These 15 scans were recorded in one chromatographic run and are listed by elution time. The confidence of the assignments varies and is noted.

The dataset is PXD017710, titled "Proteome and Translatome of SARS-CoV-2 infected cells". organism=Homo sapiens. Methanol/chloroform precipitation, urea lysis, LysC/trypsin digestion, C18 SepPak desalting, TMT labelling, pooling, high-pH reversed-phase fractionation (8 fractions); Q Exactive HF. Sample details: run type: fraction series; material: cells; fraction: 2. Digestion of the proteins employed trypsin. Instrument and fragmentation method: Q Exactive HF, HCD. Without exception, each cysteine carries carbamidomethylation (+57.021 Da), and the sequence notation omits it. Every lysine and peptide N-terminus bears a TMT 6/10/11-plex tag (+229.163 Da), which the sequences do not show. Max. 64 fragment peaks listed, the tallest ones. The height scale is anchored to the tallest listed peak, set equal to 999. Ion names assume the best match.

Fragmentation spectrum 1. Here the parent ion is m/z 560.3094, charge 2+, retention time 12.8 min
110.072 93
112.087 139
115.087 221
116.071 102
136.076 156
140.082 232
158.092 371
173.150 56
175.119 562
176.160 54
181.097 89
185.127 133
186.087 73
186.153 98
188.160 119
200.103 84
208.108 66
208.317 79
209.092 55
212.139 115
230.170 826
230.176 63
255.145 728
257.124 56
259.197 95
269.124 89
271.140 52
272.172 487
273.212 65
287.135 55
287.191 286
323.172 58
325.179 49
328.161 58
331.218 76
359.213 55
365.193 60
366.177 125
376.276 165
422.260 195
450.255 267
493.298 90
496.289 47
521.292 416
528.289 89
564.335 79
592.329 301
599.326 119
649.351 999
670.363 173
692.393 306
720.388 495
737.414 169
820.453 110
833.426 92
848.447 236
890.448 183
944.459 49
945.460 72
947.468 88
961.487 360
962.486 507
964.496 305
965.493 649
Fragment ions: 649.35 [b5], 230.17 [tag ion], 255.15 [y2-NH3], 175.12 [y1], 720.39 [b6], 272.17 [y2], 521.29 [b3], 158.09 [y1-NH3], 692.39 [a6], 592.33 [b4], 287.19 [b1], 450.26 [b2], 848.45 [b7], 422.26 [a2], 670.36 [y7], 136.08 [imm. Y], 112.09 [imm. R-NH3], 599.33 [y6], 820.45 [a7], 259.20 [a1], 833.43 [y8], 493.30 [a3], 528.29 [y5], 200.10 [internal AQ], 564.34 [a4], 328.16 [internal AGAQ], 257.12 [internal GAQ], 271.14 [internal AAGA]
Putative peptide: GYAAGAQPR
Reliability: near certain, 99%
Formula: C46[13C]4H79N14[15N]O14
Theoretical neutral mass: 1118.6035 Da
Taxon: Homo sapiens
Stretches of unproven order: none

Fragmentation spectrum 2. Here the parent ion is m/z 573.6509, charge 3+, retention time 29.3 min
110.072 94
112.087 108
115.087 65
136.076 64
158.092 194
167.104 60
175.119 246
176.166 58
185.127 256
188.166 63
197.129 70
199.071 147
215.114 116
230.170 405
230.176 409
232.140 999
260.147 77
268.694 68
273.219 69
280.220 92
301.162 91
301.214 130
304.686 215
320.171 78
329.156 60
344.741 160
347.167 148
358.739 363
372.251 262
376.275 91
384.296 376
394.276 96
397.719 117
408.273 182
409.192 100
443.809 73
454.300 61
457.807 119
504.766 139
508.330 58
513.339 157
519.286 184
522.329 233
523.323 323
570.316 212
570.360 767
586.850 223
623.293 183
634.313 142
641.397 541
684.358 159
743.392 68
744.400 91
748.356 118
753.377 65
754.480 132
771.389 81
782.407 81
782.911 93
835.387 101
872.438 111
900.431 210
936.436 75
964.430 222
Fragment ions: 232.14 [y2], 230.17 [tag ion], 358.74 [b2^2+], 175.12 [y1], 522.33 [b5^2+], 586.85 [b6^2+], 158.09 [y1-NH3], 408.27 [b3^2+], 347.17 [y3], 457.81 [b4^2+], 215.11 [y2-NH3], 112.09 [imm. R-NH3], 744.40 [b9^2+], 329.16 [y3-H2O]
Putative peptide: KEVVEEAEN[Deamidated]GR
Reliability: near certain, 99%
Formula: C67[13C]8H125N17[15N]2O26
Theoretical neutral mass: 1717.9252 Da
Taxon: Homo sapiens
Stretches of unproven order: K1-E2, A7-E8

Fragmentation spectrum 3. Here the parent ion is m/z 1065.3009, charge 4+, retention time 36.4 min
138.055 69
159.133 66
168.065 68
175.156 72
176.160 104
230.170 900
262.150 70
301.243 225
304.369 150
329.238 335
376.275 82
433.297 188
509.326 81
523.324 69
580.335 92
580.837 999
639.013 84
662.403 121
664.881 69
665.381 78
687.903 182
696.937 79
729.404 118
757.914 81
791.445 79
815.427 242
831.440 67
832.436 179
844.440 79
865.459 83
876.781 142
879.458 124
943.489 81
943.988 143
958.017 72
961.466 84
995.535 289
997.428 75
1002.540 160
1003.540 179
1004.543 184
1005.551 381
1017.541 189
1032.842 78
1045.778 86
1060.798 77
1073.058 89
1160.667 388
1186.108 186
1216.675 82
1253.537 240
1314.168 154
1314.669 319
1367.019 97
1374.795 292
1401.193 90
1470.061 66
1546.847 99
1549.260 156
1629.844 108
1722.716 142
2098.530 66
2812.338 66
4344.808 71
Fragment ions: 580.84 [b7^2+], 230.17 [tag ion], 1160.67 [b7], 329.24 [b1], 1314.67 [y20^2+ 13C], 1374.80 [y8], 815.43 [b12^2+], 301.24 [a1], 1017.54 [y7], 433.30 [y2], 1186.11 [y17^2+], 687.90 [y8^2+], 1314.17 [y20^2+], 943.99 [b15^2+ 13C], 879.46 [b14^2+], 662.40 [y4], 729.40 [b10^2+], 1629.84 [b12], 1546.85 [y10], 1073.06 [y15^2+], 639.01 [y13^3+], 961.47 [b24^3+], 376.28 [y1], 757.91 [b11^2+], 943.49 [b15^2+], 791.45 [y5], 665.38 [b9^2+ 13C], 1032.84 [y25^3+], 958.02 [y13^2+], 523.32 [b6^2+], 664.88 [b9^2+], 831.44 [y11^2+]
Putative peptide: VSQGSKDPAEGDGAQPEETPRDGDKPEETQGK as its M+2 isotope
Reliability: near certain, 98%
Formula: C167[13C]16H295N45[15N]4O66
Theoretical neutral mass: 4255.1652 Da
Taxon: Homo sapiens
Stretches of unproven order: S2-K6, P8-A9, G13-A14, P16-E17, E18-T19, P20-R21, G23-D24, P26-E27, T29-Q30

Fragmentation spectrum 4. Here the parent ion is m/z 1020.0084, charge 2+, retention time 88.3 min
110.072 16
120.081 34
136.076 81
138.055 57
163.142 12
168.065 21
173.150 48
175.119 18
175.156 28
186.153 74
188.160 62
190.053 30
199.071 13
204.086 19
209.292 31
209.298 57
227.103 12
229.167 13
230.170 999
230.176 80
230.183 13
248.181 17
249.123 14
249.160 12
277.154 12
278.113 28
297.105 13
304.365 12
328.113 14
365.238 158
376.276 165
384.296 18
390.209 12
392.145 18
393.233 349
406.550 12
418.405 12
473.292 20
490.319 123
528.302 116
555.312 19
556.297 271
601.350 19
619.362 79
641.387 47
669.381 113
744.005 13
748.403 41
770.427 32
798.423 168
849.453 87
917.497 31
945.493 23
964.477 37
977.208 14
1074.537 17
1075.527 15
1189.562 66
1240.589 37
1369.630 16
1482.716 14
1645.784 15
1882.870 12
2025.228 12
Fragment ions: 230.17 [tag ion], 393.23 [b1], 556.30 [b2], 798.42 [b4], 376.28 [y1], 365.24 [a1], 490.32 [y2], 528.30 [a2], 669.38 [b3], 849.45 [y5], 136.08 [imm. Y], 619.36 [y3], 1189.56 [b7], 641.39 [a3], 748.40 [y4], 1240.59 [y8], 964.48 [y6], 120.08 [imm. F], 770.43 [a4], 917.50 [a5], 945.49 [b5], 473.29 [y2-NH3], 601.35 [y3-H2O], 392.15 [internal FED], 1074.54 [b6], 1369.63 [y9], 1645.78 [y11], 1482.72 [y10], 277.15 [internal YL], 249.16 [internal YL-CO]
Putative peptide: YYLEFEDTEENK as its M+1 isotope
Reliability: near certain, 99%
Formula: C87[13C]8H138N16[15N]2O31
Theoretical neutral mass: 2036.9984 Da
Taxon: Homo sapiens
Stretches of unproven order: none

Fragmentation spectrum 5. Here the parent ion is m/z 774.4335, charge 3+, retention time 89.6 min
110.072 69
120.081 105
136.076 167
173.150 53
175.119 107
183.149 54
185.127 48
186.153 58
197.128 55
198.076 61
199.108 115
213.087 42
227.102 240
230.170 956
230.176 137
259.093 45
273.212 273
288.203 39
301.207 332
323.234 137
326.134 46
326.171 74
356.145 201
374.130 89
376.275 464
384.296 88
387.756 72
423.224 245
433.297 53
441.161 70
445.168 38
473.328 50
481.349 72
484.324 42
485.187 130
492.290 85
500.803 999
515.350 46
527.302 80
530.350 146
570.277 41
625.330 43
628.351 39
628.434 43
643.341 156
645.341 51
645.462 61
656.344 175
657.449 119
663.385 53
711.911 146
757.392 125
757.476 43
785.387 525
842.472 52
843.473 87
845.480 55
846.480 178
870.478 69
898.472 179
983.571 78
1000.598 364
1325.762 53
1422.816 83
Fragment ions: 500.80 [y6^2+], 230.17 [tag ion], 785.39 [b5], 376.28 [y1], 1000.60 [y6], 301.21 [b1], 273.21 [a1], 423.22 [internal PPLD], 227.10 [internal PE], 356.15 [internal PEE], 898.47 [b6], 656.34 [b4], 711.91 [y10^2+], 323.23 [y3^2+], 485.19 [internal PEEE], 757.39 [a5], 199.11 [internal PE-CO], 492.29 [y6-NH3^2+], 1422.82 [y10], 527.30 [b3], 983.57 [y6-NH3], 326.17 [internal PLD], 387.76 [y4^2+], 870.48 [a6], 645.46 [y3], 1325.76 [y9], 663.39 [y9^2+], 515.35 [y2-NH3], 259.09 [internal EE], 625.33 [internal PEEIR], 757.48 [y4-NH3], 628.43 [y3-NH3], 213.09 [internal DP], 628.35 [a4]
Putative peptide: APEEELPPLDPEEIRK as its M+1 isotope
Reliability: near certain, 99%
Formula: C98[13C]8H172N22[15N]2O33
Theoretical neutral mass: 2319.2728 Da
Taxon: Homo sapiens
Stretches of unproven order: P2-E3, P8-D10, P11-E12, I14-R15

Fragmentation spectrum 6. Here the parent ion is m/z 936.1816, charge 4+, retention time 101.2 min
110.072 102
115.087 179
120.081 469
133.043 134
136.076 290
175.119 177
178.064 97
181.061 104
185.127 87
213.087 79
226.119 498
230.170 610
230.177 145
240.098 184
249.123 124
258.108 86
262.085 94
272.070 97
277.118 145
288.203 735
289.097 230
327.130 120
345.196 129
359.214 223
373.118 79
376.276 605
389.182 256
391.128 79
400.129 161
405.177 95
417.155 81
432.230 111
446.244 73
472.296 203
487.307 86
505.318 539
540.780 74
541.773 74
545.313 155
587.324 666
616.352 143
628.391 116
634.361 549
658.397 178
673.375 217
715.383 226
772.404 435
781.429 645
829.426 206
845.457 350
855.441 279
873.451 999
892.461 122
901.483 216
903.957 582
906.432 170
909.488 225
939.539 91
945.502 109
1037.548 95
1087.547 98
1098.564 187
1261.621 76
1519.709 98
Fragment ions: 873.45 [b6], 587.32 [b3], 781.43 [y4], 230.17 [tag ion], 376.28 [y1], 634.36 [y3], 505.32 [y2], 226.12 [internal PQ], 120.08 [imm. F], 772.40 [b5], 845.46 [a6], 136.08 [imm. Y], 855.44 [b6-H2O], 389.18 [internal PQY], 289.10 [internal QC], 715.38 [b4], 909.49 [y5], 359.21 [b1], 472.30 [b2], 1098.56 [b8], 240.10 [internal EQ-H2O], 906.43 [y12-NH3^2+], 277.12 [internal FE], 616.35 [y3-H2O], 133.04 [imm. C(cam)], 249.12 [internal FE-CO], 892.46 [y5-NH3], 1037.55 [y6], 405.18 [internal FEQ], 258.11 [internal EQ], 487.31 [y2-H2O], 417.16 [internal QCQ], 391.13 [internal M[Oxidation]EN], 373.12 [internal M[Oxidation]EN-H2O], 1261.62 [b9], 446.24 [y5-H2O^2+]
Putative peptide: ELDQGTPQYM[Oxidation]ENMEQVFEQCQQFEEK as its M+2 isotope
Reliability: toss-up, 55%
Could also be: ELDQGTPQYMENM[Oxidation]EQVFEQCQQFEEK as its M+2 isotope (toss-up, 45%)
Localization is not certain.
Taxon: Homo sapiens

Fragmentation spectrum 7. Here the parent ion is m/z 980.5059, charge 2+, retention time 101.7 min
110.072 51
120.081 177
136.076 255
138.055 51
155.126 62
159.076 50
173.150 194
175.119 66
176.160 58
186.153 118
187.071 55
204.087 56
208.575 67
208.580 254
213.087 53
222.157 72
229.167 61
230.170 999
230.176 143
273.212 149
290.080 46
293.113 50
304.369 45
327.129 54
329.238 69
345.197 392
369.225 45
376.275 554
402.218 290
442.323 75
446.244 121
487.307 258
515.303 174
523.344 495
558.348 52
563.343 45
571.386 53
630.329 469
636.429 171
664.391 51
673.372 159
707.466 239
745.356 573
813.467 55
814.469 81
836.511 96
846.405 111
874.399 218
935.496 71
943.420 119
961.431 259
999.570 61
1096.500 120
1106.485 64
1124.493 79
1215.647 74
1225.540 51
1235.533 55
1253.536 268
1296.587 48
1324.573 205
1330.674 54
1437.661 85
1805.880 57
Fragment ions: 230.17 [tag ion], 745.36 [b5], 376.28 [y1], 523.34 [y2], 630.33 [b4], 345.20 [b1], 402.22 [b2], 1253.54 [b9], 961.43 [b7], 487.31 [a3], 136.08 [imm. Y], 707.47 [y4], 874.40 [b6], 1324.57 [b10], 120.08 [imm. F], 515.30 [b3], 636.43 [y3], 1096.50 [a8], 943.42 [b7-H2O], 846.41 [a6], 836.51 [y5], 1437.66 [b11], 1124.49 [b8], 1215.65 [y8], 1106.49 [b8-H2O], 999.57 [y6], 1235.53 [b9-H2O], 1330.67 [y9], 1225.54 [a9], 293.11 [internal YE], 1296.59 [a10]
Putative peptide: DGIDDESYEAIFK
Reliability: near certain, 99%
Formula: C82[13C]8H136N16[15N]2O30
Theoretical neutral mass: 1958.9879 Da
Taxon: Homo sapiens
Stretches of unproven order: none

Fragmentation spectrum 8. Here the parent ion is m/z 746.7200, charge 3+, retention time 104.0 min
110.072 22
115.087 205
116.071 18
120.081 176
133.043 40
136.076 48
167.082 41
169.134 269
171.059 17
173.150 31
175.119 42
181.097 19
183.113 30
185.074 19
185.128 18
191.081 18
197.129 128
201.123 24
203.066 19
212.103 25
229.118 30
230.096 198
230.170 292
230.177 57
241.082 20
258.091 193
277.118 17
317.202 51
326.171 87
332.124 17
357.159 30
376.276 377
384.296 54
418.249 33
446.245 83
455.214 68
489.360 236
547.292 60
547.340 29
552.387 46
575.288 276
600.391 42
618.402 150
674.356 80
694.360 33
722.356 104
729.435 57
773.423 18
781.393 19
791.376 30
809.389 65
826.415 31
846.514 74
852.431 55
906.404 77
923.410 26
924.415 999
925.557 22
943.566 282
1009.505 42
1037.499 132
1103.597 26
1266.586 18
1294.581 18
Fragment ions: 924.42 [b6], 376.28 [y1], 230.17 [tag ion], 943.57 [y6], 575.29 [b3], 169.13 [internal PV-CO], 489.36 [y2], 230.10 [internal PC-CO], 258.09 [internal PC], 120.08 [imm. F], 618.40 [y3], 1037.50 [b7], 197.13 [internal PV], 722.36 [b4], 326.17 [internal DLP], 446.25 [b2], 906.40 [b6-H2O], 846.51 [y5], 455.21 [internal PVEE], 809.39 [b5], 547.29 [a3], 729.44 [y4-H2O], 317.20 [b1], 1009.51 [a7], 600.39 [y3-H2O], 133.04 [imm. C(cam)], 694.36 [a4], 418.25 [a2], 357.16 [internal CPV], 229.12 [internal DL], 791.38 [b5-H2O], 1103.60 [y7], 201.12 [internal DL-CO], 925.56 [y6-H2O], 203.07 [internal SD], 781.39 [a5], 1294.58 [b9], 1266.59 [a9], 277.12 [internal EF]
Putative peptide: SEEFSDLPCPVEEIK as its M+1 isotope
Reliability: near certain, 99%
Formula: C93[13C]8H159N19[15N]2O33S
Theoretical neutral mass: 2236.1339 Da
Taxon: Homo sapiens
Stretches of unproven order: V11-E12

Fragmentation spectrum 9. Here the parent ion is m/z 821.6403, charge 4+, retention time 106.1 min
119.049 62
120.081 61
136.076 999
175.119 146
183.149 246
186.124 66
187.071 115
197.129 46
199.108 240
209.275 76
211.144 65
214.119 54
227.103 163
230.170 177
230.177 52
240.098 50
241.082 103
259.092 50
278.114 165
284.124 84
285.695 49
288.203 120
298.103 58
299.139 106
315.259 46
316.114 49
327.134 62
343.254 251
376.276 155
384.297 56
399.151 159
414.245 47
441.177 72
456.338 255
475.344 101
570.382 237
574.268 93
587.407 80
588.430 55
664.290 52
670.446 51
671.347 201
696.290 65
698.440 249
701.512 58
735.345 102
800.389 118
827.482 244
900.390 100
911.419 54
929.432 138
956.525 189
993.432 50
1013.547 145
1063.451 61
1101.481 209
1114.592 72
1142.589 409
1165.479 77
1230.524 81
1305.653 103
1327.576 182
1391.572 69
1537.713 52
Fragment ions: 136.08 [imm. Y], 1142.59 [b8], 456.34 [b2], 343.25 [b1], 698.44 [b4], 183.15 [internal PI-CO], 827.48 [b5], 199.11 [internal PE-CO], 570.38 [b3], 1101.48 [y10-CH4SO], 671.35 [y6-CH4SO], 956.53 [b6], 1327.58 [y12-CH4SO], 230.17 [tag ion], 278.11 [internal YN], 227.10 [internal PE], 399.15 [internal PEGD], 175.12 [y1], 1013.55 [b7], 929.43 [y8-CH4SO], 288.20 [y2], 800.39 [y7-CH4SO], 187.07 [internal EG], 299.14 [internal YY-CO], 1305.65 [b9], 241.08 [internal EE-H2O], 735.35 [y6], 284.12 [internal PEG], 1230.52 [y11-CH4SO], 1165.48 [y10], 1114.59 [a8], 441.18 [internal YYN], 1391.57 [y12], 186.12 [internal NV-CO], 696.29 [y12^2+], 211.14 [internal PI], 327.13 [internal YY], 298.10 [internal EEG-H2O], 214.12 [internal NV], 1537.71 [y14-CH4SO], 664.29 [y12-CH4SO^2+], 670.45 [a4], 259.09 [internal EE], 993.43 [y8], 316.11 [internal EEG], 315.26 [a1], 197.13 [internal VP]
Putative peptide: LLNQEEGEYYNVPIPEGDEEGNM[Oxidation]ELR as its M+1 isotope
Reliability: near certain, 98%
Formula: C138[13C]4H217N34[15N]O52S
Theoretical neutral mass: 3281.5237 Da
Taxon: Homo sapiens
Stretches of unproven order: Y10-I14, P15-E16, G17-D18, G21-E24

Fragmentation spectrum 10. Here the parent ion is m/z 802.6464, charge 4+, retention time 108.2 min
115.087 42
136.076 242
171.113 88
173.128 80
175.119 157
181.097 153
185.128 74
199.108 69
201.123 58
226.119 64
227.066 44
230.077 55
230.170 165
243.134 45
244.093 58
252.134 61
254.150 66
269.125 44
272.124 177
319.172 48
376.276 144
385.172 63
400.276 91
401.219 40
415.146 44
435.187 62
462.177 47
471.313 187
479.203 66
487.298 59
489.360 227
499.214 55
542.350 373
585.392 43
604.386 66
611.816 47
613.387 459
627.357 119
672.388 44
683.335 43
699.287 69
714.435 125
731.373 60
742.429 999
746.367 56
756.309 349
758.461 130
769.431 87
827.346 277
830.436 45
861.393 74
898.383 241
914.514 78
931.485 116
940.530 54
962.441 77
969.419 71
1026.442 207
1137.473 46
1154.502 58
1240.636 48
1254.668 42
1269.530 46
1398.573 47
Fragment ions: 742.43 [b6], 613.39 [b5], 542.35 [b4], 756.31 [y7], 827.35 [y8], 136.08 [imm. Y], 898.38 [y9], 1026.44 [y11], 471.31 [b3], 272.12 [internal AAE], 230.17 [tag ion], 175.12 [y1], 181.10 [internal PT-H2O], 714.44 [a6], 400.28 [b2], 171.11 [internal GL], 173.13 [internal SI-CO], 185.13 [internal LA], 969.42 [y10], 199.11 [internal PT], 699.29 [y6], 479.20 [y4], 385.17 [internal PTAN[Deamidated]], 201.12 [internal SI], 1154.50 [y12], 244.09 [internal DQ], 499.21 [internal PTAN[Deamidated]GG], 230.08 [internal N[Deamidated]GG], 940.53 [b8], 1240.64 [b12], 319.17 [y3], 1398.57 [y14], 462.18 [y4-NH3], 1137.47 [y12-NH3], 1269.53 [y13], 243.13 [internal IE], 585.39 [a5]
Putative peptide: GLAAAEPTAN[Deamidated]GGLALASIEDQGAAAGGYCGSR as its M+1 isotope
Reliability: very likely, 90%
Formula: C131[13C]4H217N38[15N]O49S
Theoretical neutral mass: 3205.5513 Da
Taxon: Homo sapiens
Stretches of unproven order: G1-L2, P7-T8, A9-G12, L13-I18, G27-Y28, G30-S31

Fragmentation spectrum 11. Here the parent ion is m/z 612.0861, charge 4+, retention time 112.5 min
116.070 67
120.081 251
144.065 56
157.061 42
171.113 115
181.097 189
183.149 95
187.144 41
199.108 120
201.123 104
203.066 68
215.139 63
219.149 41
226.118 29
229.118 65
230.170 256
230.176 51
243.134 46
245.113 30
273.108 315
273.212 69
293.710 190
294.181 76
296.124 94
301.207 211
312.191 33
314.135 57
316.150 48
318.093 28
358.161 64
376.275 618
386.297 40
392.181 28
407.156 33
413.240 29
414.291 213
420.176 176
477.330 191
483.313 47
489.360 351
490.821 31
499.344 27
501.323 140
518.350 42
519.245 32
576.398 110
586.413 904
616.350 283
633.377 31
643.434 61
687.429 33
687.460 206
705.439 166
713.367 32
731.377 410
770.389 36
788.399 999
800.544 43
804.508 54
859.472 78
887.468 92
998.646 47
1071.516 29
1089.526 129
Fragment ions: 788.40 [b6], 586.41 [y3], 376.28 [y1], 731.38 [b5], 489.36 [y2], 616.35 [b4], 230.17 [tag ion], 414.29 [b2], 301.21 [b1], 687.46 [y4], 293.71 [y3^2+], 181.10 [internal PT-H2O], 501.32 [b3], 1089.53 [b9], 199.11 [internal PT], 171.11 [internal PT-CO], 201.12 [internal LS], 296.12 [internal DPT-H2O], 887.47 [b7], 859.47 [a7], 294.18 [internal PTL-H2O], 273.21 [a1], 203.07 [internal SD], 229.12 [internal DL], 358.16 [internal DLE], 215.14 [internal TL], 314.14 [internal DPT], 316.15 [internal LSD], 483.31 [b3-H2O], 998.65 [y7], 243.13 [internal LE], 800.54 [y5], 187.14 [internal TL-CO], 386.30 [a2], 770.39 [b6-H2O], 312.19 [internal PTL], 713.37 [b5-H2O], 490.82 [y7-H2O^2+], 413.24 [internal PTLT], 1071.52 [b9-H2O], 318.09 [internal SDD]
Putative peptide: ALSDDGVSDLEDPTLTPLK as its M+1 isotope
Reliability: near certain, 99%
Formula: C101[13C]8H180N22[15N]2O38
Theoretical neutral mass: 2443.3099 Da
Taxon: Homo sapiens
Stretches of unproven order: S8-D9, L10-D12, P13-T14

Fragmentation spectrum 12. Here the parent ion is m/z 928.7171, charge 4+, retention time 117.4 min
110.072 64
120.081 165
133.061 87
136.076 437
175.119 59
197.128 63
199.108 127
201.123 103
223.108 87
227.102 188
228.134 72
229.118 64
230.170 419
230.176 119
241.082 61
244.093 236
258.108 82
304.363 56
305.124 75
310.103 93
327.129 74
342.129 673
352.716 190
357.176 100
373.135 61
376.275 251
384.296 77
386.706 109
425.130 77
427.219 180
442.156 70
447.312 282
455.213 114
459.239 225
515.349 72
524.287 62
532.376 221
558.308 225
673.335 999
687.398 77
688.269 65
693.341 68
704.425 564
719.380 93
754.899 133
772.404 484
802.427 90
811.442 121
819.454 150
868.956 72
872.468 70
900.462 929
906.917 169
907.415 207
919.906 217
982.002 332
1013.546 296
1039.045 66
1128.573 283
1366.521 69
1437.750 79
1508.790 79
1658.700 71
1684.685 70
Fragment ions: 673.34 [b4], 900.46 [b6], 342.13 [internal PED], 704.43 [y4], 772.40 [b5], 136.08 [imm. Y], 230.17 [tag ion], 982.00 [y16^2+], 1013.55 [b7], 1128.57 [b8], 376.28 [y1], 244.09 [internal DQ], 558.31 [b3], 459.24 [b2], 532.38 [y2], 352.72 [y4^2+], 227.10 [internal PE], 819.45 [y5], 754.90 [y12^2+], 199.11 [internal PE-CO], 811.44 [y13^2+], 455.21 [internal LPED], 201.12 [internal ID-CO], 357.18 [internal QID], 719.38 [y11^2+], 802.43 [y5-NH3], 258.11 [internal QE], 1508.79 [y12], 1437.75 [y11], 687.40 [y4-NH3], 228.13 [internal VQ], 515.35 [y2-NH3], 868.96 [y14^2+], 872.47 [a6], 229.12 [internal ID], 373.14 [internal DQE]
Putative peptide: NDVDVQIDQESYLPEDIAGGVEIYN[Deamidated]GDRK as its M+1 isotope
Reliability: very likely, 90%
Formula: C155[13C]8H254N38[15N]2O58
Theoretical neutral mass: 3709.8365 Da
Taxon: Homo sapiens
Stretches of unproven order: N1-D2, Q9-L13, P14-E15, G19-Y24, G26-D27

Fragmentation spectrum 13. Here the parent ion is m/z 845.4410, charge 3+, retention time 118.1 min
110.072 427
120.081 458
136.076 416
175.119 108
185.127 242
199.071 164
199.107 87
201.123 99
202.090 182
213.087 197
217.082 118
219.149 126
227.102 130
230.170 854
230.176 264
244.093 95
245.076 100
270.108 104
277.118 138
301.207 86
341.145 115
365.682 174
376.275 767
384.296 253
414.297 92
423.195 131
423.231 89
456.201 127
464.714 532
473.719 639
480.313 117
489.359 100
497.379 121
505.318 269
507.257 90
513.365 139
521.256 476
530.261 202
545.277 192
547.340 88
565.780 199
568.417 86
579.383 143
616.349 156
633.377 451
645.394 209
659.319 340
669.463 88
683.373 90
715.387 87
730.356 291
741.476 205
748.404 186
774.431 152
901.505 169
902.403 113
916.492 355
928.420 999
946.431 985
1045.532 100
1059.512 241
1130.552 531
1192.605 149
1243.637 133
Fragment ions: 928.42 [b7-H2O], 946.43 [b7], 230.17 [tag ion], 376.28 [y1], 1130.55 [b9], 120.08 [imm. F], 633.38 [y3], 916.49 [y6], 659.32 [b4], 730.36 [b5], 505.32 [y2], 185.13 [internal LA], 1059.51 [b8], 213.09 [internal PN[Deamidated]], 545.28 [b3], 748.40 [y4], 199.07 [internal DT-H2O], 616.35 [y3-NH3], 1192.61 [y8], 277.12 [internal FE], 1243.64 [b10], 217.08 [internal DT], 341.15 [internal PN[Deamidated]Q], 1045.53 [y7], 245.08 [internal ED], 244.09 [internal N[Deamidated]Q], 423.23 [y5^2+], 301.21 [b1]
Putative peptide: AEDNADTLALVFEAPN[Deamidated]QEK
Reliability: near certain, 99%
Formula: C105[13C]8H178N24[15N]2O39
Theoretical neutral mass: 2533.2954 Da
Taxon: Homo sapiens
Stretches of unproven order: E2-D3, D6-T7

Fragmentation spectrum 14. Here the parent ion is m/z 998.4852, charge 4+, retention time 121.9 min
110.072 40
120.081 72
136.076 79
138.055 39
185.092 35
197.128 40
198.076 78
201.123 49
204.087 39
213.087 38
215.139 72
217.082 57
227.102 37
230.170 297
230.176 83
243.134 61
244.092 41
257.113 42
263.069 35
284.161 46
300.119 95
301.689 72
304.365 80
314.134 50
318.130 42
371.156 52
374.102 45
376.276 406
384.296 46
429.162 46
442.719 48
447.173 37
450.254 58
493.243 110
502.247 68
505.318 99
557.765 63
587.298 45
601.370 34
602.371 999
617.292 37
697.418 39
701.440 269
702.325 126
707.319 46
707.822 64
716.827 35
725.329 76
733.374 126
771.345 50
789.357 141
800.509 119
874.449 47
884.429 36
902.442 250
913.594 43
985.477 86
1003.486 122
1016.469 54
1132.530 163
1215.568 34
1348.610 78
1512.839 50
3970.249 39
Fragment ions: 602.37 [y3], 376.28 [y1], 230.17 [tag ion], 701.44 [y4], 902.44 [b6], 1132.53 [b8], 789.36 [b5], 702.33 [b4], 1003.49 [b7], 800.51 [y5], 505.32 [y2], 300.12 [internal TDT-H2O], 985.48 [b7-H2O], 1348.61 [b10], 301.69 [y3^2+], 120.08 [imm. F], 215.14 [internal LT], 243.13 [internal LE], 217.08 [internal TD], 771.35 [b5-H2O], 201.12 [internal SL], 874.45 [a6], 587.30 [b3], 913.59 [y6], 318.13 [internal TDT], 244.09 [internal QD], 197.13 [internal VP], 447.17 [internal TETD], 227.10 [internal PE], 884.43 [b6-H2O], 263.07 [internal DM[Oxidation]], 1215.57 [b9-H2O]
Putative peptide: NQDDSLTETDTLEITDQDM[Oxidation]FGDASTSLVVPEK as its M+2 isotope
Reliability: very likely, 90%
Formula: C162[13C]8H272N38[15N]2O67S
Theoretical neutral mass: 3987.9036 Da
Taxon: Homo sapiens
Stretches of unproven order: N1-D3, T9-D10, T11-S26

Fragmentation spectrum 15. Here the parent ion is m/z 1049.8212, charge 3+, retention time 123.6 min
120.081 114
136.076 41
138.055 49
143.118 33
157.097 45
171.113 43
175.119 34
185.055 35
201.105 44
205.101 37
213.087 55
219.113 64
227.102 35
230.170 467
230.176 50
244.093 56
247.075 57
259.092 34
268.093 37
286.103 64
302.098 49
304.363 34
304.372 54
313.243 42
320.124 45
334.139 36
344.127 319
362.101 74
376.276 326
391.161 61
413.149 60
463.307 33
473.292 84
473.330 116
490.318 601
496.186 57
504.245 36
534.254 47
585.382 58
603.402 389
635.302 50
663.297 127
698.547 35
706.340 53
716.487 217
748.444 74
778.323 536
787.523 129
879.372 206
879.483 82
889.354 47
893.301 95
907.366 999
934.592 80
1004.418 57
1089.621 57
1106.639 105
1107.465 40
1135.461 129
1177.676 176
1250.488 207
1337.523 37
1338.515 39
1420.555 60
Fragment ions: 907.37 [b6], 490.32 [y2], 778.32 [b5], 230.17 [tag ion], 603.40 [y3], 376.28 [y1], 344.13 [internal PMD], 716.49 [y4], 1250.49 [b9], 879.37 [a6], 1177.68 [y9], 1135.46 [b8], 787.52 [y5], 663.30 [b4], 120.08 [imm. F], 1106.64 [y8], 473.29 [y2-NH3], 934.59 [y6], 362.10 [internal MDD], 219.11 [internal FA], 391.16 [internal AGDF], 1420.56 [b11-H2O], 1004.42 [b7], 1089.62 [y8-NH3], 247.08 [internal MD], 244.09 [internal AGD], 635.30 [a4], 302.10 [internal DDA], 889.35 [b6-H2O], 534.25 [b3], 320.12 [internal GDF], 171.11 [internal AV], 1107.47 [a8], 1338.52 [b10 13C], 1337.52 [b10], 334.14 [internal DFA], 227.10 [internal EP], 143.12 [internal AV-CO]
Putative peptide: GSCEDEPMDSTMDDAVAGDFALINK as its M+1 isotope
Reliability: near certain, 99%
Formula: C125[13C]8H210N30[15N]2O49S3
Theoretical neutral mass: 3145.4296 Da
Taxon: Homo sapiens
Stretches of unproven order: G1-C3, T11-V16, G18-D19